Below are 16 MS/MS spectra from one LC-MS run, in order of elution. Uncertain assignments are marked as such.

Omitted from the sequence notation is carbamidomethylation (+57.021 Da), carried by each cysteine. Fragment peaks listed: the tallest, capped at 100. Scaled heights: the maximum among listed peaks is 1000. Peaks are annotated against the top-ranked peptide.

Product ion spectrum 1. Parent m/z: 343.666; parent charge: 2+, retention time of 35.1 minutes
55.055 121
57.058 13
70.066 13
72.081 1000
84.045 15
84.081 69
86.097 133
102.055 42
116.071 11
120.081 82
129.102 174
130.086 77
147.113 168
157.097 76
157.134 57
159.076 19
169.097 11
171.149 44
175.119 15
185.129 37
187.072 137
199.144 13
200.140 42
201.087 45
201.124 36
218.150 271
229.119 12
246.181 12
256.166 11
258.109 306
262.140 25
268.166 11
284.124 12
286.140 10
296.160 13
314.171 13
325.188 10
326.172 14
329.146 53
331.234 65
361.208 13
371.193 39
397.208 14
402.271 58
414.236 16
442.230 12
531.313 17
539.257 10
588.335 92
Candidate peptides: none found
Seems to contain ions of: VGEAIAK, 2+, precursor 344.21. Ions: y1 147.11, b2 157.10, y2 218.15, b3 286.14, y3 331.23, y4 402.27, y5 531.31, y6 588.34

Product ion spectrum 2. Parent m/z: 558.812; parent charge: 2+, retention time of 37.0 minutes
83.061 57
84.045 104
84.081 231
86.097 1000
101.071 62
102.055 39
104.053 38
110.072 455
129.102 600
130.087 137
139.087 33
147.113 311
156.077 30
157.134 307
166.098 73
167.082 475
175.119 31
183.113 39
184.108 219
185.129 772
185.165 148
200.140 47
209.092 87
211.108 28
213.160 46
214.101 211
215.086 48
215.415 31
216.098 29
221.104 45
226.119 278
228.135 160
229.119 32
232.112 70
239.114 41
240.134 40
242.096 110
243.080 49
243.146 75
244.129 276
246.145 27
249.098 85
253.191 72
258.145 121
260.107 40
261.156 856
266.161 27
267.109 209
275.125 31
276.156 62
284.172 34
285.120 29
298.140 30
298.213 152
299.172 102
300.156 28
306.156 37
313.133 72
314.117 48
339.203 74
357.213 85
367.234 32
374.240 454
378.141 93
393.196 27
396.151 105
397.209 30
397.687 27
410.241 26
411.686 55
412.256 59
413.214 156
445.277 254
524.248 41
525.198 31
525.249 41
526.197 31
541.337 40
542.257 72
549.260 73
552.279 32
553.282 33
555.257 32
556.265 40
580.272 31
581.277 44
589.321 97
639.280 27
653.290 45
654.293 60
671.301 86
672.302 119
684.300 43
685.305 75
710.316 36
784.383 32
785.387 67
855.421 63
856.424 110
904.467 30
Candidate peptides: no peptide assigned

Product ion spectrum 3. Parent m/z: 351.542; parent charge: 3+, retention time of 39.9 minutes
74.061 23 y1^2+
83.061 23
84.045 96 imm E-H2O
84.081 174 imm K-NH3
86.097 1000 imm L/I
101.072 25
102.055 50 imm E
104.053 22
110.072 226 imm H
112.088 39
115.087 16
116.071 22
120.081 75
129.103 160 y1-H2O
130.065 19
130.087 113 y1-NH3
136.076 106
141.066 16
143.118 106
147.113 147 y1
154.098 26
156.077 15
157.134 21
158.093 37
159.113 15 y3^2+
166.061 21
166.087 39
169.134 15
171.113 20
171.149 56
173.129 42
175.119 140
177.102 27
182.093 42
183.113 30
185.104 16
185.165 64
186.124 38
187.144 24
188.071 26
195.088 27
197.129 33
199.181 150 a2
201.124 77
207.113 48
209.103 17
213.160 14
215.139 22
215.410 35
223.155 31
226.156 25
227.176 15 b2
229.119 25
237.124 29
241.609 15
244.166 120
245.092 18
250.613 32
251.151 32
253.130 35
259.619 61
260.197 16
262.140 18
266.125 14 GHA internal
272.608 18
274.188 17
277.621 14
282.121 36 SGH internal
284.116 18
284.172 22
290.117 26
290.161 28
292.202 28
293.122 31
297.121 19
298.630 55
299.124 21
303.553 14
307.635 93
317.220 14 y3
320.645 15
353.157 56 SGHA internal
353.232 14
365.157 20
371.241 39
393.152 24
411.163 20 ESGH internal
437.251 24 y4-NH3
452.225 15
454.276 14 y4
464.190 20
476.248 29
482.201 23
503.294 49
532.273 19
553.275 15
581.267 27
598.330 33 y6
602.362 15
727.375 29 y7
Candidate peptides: {"IIVESGHAVK": "toss-up, 45%"}

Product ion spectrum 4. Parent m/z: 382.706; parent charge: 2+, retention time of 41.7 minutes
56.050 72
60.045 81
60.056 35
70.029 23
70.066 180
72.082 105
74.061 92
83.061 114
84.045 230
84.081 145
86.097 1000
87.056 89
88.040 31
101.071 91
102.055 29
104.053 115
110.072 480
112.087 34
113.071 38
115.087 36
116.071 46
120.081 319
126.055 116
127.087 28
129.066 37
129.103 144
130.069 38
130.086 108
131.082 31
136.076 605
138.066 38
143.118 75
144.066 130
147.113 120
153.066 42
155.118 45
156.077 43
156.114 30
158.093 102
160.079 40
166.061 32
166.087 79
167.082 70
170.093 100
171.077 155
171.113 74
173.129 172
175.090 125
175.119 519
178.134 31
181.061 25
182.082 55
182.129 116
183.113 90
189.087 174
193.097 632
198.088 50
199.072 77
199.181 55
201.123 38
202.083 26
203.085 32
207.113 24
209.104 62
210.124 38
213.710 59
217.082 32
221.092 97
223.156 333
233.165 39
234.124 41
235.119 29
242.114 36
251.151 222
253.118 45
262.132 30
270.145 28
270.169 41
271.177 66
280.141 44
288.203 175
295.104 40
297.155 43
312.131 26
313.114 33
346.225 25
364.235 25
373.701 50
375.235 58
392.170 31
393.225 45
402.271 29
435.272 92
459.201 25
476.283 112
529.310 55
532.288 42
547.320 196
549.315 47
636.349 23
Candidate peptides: not identified

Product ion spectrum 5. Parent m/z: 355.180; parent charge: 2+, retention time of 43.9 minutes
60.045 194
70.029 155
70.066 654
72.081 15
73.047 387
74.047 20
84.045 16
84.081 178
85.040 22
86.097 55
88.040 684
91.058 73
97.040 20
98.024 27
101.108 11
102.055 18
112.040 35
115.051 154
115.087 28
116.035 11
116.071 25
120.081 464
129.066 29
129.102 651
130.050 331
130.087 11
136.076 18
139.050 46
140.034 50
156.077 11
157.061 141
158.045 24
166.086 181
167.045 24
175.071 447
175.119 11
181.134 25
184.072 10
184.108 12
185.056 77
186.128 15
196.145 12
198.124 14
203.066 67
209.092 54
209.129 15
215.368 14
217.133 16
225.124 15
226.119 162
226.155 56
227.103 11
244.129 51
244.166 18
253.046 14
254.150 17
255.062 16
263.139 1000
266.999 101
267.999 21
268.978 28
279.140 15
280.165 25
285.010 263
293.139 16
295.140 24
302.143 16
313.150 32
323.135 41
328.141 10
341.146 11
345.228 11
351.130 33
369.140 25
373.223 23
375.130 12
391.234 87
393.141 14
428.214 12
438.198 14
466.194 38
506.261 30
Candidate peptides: no confident match

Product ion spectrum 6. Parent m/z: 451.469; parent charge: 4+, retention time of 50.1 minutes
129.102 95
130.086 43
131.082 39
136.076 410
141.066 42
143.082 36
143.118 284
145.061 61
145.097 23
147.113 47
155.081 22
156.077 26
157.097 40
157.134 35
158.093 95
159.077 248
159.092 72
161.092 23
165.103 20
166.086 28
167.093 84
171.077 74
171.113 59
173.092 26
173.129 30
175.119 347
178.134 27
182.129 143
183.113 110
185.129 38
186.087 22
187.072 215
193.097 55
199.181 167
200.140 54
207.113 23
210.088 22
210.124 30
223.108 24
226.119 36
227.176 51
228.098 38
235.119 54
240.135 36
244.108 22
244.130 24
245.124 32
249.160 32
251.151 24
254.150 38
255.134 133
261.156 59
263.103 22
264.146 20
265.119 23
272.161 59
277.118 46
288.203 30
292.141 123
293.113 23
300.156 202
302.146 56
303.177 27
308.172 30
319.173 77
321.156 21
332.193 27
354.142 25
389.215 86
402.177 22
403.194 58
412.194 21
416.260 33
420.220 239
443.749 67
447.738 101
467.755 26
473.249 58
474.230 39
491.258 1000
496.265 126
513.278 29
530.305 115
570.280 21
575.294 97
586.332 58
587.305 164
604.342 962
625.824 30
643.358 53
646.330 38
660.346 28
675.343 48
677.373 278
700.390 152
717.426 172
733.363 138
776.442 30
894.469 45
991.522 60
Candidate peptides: unassigned

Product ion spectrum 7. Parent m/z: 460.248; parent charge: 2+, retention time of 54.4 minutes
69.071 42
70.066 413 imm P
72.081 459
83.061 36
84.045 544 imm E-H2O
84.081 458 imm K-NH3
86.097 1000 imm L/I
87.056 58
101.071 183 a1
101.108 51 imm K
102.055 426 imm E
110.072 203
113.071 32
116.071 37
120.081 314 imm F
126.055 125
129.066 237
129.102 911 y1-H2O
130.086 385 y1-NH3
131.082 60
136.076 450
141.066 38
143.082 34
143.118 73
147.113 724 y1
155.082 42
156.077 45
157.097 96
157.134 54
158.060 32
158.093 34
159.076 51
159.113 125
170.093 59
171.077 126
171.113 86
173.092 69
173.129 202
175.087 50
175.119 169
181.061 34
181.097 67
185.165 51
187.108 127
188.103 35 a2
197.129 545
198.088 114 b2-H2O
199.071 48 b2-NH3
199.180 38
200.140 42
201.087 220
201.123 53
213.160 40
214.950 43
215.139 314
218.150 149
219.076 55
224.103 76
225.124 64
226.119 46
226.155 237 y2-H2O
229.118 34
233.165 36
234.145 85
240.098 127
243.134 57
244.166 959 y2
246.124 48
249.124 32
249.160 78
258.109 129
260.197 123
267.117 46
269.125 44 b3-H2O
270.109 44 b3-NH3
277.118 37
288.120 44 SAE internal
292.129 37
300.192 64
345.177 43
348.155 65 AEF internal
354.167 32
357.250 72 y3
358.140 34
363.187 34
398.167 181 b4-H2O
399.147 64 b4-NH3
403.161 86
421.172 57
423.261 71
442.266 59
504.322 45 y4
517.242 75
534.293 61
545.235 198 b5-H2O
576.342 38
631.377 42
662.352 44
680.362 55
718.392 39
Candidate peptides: {"QSAEFLPK": "likely, 70%"}

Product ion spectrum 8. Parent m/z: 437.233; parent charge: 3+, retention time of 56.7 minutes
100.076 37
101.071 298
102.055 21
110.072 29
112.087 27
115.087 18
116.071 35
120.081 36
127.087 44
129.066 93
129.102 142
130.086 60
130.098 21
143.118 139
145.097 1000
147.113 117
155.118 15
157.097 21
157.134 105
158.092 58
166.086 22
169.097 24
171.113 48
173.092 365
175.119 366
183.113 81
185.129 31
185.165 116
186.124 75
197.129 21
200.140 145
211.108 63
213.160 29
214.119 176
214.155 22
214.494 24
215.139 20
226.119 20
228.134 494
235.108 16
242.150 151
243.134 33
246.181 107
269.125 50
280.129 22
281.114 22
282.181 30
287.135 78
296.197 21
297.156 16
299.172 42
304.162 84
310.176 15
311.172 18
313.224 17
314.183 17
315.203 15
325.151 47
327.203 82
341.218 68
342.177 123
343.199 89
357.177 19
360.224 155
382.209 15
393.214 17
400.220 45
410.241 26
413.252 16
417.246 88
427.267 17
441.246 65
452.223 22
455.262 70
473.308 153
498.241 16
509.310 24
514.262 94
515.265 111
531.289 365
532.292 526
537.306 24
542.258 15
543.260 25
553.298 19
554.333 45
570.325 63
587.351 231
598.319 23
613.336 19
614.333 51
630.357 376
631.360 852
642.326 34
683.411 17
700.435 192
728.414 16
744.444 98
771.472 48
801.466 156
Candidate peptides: no reliable match
Seems to contain ions of: AGIVNLER, 2+, precursor 436.25. Ions: b2 129.07, y1 175.12, b3 242.15, y2 304.16, b4 341.22, y3 417.25, b5 455.26, y4 531.29, y5 630.36

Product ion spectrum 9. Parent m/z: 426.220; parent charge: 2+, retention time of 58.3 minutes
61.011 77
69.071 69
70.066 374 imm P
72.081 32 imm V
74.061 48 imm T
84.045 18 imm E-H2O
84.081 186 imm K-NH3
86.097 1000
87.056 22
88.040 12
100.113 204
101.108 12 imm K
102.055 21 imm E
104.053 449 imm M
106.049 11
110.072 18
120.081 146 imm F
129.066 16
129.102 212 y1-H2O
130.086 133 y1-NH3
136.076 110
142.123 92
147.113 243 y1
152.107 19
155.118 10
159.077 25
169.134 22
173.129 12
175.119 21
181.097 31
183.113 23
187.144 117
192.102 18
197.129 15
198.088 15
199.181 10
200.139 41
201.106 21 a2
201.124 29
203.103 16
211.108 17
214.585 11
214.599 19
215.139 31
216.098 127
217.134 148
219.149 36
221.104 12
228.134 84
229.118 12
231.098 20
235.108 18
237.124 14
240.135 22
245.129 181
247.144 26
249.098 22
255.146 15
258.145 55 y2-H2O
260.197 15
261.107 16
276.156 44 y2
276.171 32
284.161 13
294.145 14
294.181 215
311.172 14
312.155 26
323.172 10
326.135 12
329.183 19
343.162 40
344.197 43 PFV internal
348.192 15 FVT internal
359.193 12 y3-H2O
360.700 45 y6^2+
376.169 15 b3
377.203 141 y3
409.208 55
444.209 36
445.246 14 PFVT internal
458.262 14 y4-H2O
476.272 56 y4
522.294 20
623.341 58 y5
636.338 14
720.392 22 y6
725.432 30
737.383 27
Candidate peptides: {"MPFVTEK": "very likely, 95%"}
Molecular formula: C39H62N8O11S
Theoretical neutral mass: 850.4259 Da
Residues the ladder does not order: none

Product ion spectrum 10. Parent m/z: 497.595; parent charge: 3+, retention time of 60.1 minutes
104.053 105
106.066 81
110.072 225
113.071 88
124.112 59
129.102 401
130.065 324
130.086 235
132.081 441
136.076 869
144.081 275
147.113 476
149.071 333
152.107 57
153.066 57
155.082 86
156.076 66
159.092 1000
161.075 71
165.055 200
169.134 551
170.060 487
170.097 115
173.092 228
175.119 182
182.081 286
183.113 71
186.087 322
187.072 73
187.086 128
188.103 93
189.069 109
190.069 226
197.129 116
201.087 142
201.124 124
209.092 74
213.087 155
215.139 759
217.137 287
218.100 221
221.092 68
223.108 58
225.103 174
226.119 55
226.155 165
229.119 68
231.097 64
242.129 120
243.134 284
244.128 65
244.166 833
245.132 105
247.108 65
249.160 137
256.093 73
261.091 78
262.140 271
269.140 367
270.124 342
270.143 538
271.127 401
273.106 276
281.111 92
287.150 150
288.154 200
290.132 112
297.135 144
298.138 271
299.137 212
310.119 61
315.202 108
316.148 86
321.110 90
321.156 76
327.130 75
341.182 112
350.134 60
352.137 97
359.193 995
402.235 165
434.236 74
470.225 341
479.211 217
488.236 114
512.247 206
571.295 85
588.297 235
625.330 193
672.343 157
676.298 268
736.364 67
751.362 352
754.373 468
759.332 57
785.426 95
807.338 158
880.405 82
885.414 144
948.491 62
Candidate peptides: no reliable match

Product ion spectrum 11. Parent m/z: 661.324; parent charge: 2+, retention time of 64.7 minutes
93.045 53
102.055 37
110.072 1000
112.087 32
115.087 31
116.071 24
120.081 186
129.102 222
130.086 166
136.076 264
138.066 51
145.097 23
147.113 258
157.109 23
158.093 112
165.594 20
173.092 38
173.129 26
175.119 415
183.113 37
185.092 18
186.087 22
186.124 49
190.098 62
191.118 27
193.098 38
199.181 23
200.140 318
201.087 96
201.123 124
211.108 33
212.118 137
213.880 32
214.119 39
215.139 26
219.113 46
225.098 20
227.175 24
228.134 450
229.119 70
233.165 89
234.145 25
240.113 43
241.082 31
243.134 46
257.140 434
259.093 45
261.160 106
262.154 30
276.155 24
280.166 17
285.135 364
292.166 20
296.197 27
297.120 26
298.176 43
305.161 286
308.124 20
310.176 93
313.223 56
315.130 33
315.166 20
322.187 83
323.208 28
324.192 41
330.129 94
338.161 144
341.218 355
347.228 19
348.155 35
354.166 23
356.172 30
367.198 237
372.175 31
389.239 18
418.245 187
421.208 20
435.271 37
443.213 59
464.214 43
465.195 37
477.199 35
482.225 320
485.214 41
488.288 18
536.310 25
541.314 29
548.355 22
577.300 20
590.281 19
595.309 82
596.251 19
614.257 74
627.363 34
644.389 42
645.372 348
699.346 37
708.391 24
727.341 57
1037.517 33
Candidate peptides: unassigned

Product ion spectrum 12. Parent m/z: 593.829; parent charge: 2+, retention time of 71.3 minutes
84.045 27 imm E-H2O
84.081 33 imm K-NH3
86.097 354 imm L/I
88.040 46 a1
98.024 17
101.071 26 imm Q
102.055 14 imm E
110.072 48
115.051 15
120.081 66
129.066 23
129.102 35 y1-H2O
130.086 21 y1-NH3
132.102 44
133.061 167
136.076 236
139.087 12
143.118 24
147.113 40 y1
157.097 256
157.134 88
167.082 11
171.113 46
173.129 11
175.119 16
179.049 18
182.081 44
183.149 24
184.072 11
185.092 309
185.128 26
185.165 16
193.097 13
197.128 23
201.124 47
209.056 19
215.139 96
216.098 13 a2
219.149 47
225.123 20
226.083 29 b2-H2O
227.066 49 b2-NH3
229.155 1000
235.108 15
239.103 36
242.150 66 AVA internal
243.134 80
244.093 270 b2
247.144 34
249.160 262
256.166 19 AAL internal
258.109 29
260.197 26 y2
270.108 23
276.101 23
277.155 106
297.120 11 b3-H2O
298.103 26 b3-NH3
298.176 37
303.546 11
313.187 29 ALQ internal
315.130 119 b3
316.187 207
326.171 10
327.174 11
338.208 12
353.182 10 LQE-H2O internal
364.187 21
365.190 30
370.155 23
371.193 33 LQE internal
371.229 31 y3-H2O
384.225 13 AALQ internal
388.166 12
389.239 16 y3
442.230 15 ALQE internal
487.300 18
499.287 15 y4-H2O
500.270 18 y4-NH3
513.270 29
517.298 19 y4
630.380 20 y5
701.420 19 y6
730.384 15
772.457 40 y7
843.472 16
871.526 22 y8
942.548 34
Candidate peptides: {"DQAVAALQELK with an M+1 precursor": "very likely, 90%"}
Molecular formula: C51H88N14O18
Theoretical neutral mass: 1184.6401 Da
Residues the ladder does not order: D1-Q2

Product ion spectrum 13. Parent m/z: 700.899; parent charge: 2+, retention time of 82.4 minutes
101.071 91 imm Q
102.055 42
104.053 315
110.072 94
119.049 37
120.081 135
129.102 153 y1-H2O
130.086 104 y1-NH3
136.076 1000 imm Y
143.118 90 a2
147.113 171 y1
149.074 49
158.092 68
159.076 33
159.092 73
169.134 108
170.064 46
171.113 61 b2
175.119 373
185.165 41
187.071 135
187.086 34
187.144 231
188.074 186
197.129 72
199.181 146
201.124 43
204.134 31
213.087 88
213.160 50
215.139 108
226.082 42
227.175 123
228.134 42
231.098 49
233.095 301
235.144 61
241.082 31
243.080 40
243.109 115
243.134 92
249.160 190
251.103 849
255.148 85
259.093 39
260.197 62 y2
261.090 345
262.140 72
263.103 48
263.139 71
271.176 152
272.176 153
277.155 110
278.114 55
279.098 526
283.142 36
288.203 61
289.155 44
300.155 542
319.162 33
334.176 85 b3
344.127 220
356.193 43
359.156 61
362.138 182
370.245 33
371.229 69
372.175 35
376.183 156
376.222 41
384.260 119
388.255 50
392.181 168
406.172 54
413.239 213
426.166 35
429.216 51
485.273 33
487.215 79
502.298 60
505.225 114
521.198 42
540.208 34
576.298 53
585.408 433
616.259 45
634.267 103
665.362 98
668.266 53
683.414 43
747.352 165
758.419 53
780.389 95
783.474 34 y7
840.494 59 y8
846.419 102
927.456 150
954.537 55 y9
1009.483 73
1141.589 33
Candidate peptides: {"GLYINGPANQLIK": "long shot, 35%", "GLYINGPANQLLK": "long shot, 35%", "GLYINGPANLQIK": "long shot, 10%"}
Probably mixed in: DYLYVLEENDK, 2+, precursor 700.83. Ions: y2 262.14, b2 279.10, y3 376.18, b3 392.18, y4 505.23, y5 634.27, y6 747.35, y7 846.42, y8 1009.48

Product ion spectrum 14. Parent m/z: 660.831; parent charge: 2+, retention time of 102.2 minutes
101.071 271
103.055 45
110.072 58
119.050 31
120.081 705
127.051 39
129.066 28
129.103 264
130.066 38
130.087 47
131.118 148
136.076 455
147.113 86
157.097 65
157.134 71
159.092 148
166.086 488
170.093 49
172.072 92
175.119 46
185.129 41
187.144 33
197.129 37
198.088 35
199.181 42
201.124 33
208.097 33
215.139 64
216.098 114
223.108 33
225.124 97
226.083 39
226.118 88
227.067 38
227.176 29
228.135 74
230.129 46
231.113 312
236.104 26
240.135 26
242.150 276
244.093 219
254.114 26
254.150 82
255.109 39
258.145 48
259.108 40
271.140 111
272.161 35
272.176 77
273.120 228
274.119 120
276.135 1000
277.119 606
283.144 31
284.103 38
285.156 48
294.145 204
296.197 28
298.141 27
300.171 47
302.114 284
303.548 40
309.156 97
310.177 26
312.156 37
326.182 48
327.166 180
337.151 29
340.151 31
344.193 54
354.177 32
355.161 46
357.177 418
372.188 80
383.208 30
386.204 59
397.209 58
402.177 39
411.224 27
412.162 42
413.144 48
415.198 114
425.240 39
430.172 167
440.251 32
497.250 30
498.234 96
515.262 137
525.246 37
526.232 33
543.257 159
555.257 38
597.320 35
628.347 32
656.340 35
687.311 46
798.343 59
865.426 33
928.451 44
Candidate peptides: none found

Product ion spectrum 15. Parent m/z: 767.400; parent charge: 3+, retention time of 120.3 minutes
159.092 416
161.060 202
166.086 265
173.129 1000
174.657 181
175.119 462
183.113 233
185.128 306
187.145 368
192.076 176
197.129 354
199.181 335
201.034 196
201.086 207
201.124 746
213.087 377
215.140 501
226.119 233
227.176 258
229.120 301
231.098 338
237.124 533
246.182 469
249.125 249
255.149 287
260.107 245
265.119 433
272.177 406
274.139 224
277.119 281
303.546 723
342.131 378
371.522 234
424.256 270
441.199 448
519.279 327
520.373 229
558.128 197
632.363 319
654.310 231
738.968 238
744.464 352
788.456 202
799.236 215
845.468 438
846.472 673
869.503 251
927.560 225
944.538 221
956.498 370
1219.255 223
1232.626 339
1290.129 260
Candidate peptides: unassigned

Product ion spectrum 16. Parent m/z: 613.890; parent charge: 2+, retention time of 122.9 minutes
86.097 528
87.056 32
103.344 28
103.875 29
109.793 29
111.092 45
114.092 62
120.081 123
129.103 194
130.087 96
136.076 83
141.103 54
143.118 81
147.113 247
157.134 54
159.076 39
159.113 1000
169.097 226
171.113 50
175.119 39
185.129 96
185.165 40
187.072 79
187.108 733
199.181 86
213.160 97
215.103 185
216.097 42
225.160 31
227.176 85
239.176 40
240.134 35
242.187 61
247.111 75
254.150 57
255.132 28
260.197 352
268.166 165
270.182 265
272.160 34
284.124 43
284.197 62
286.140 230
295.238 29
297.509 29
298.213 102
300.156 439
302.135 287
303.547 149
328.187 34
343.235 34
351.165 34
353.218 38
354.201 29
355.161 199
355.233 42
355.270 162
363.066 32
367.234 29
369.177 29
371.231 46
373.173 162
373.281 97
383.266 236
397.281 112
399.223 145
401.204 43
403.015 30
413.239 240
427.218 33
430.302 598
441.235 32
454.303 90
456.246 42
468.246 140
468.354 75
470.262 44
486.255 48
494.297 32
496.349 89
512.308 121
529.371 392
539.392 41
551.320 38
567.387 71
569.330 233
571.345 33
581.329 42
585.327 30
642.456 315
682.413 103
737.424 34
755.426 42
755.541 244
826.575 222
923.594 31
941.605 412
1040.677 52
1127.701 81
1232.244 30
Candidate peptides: unidentified

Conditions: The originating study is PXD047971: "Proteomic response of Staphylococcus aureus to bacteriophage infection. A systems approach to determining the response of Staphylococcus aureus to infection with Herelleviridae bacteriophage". Taxon: Staphylococcus aureus. Cells were lysed with lysostaphin and deoxycholate, reduced with TCEP, alkylated with chloroacetamide, precipitated with chloroform-methanol, digested with trypsin and desalted on C18. Analysis was by nanoLC reversed-phase C18 on a Q Exactive HF-X with nano-ESI. Experimental condition: strain: SA191REV (sequence type 239); material: cells; medium: LB. Cleaved with trypsin.